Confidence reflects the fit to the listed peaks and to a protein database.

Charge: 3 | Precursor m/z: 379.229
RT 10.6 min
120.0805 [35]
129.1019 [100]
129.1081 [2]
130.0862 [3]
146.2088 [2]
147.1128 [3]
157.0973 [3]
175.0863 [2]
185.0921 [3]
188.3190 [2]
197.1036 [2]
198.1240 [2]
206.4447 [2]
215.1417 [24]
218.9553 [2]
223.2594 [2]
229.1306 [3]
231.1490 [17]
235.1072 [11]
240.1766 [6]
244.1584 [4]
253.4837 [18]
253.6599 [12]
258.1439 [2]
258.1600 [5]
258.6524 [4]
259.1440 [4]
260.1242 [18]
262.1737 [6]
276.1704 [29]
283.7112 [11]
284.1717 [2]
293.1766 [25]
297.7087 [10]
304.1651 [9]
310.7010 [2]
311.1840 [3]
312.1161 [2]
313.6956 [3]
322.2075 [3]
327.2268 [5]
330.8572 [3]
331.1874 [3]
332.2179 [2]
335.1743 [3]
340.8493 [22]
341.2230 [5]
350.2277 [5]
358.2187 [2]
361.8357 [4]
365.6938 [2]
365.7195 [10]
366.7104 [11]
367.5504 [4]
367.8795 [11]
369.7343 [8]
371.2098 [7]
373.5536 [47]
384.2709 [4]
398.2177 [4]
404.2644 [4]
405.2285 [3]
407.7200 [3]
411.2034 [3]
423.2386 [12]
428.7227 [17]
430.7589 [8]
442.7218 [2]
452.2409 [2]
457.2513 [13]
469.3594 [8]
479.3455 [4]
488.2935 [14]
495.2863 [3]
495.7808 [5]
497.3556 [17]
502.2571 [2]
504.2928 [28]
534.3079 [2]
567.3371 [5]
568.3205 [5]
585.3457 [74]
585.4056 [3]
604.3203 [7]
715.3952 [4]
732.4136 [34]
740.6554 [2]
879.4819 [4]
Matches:
1. KFKFPGRQK, very high
Modifications: none
Monoisotopic mass: 1134.6662 Da
Bond coverage: 6 of 8
Marked peaks: Imm-F at 120.08; y1-H2O at 129.10; y1-NH3 at 130.09; y1 at 147.11; y2-NH3 at 258.14; b2-H2O at 258.16; b2-NH3 at 259.14; b2 at 276.17; y5++ at 293.18; PGR internal at 311.18; y6++ at 366.71; p-NH3+++ at 373.55; b3 at 404.26; FKF internal at 423.24; y7++ at 430.76; y4 at 488.29; b8++ at 495.29; y8-NH3++ at 495.78; y8++ at 504.29; b4-NH3 at 534.31; y5-NH3 at 568.32; y5 at 585.35; y6 at 732.41

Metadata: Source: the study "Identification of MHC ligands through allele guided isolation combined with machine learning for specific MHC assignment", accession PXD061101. The sample was prepared from Homo sapiens. Recorded for this sample: strain: LP-1; material: cell line MHC class I immunopeptides; extract: sequential acetonitrile elution (mix). The peptides under study were measured in the absence of a protease digestion step. Instrument used: Q Exactive. Fragmentation used: HCD.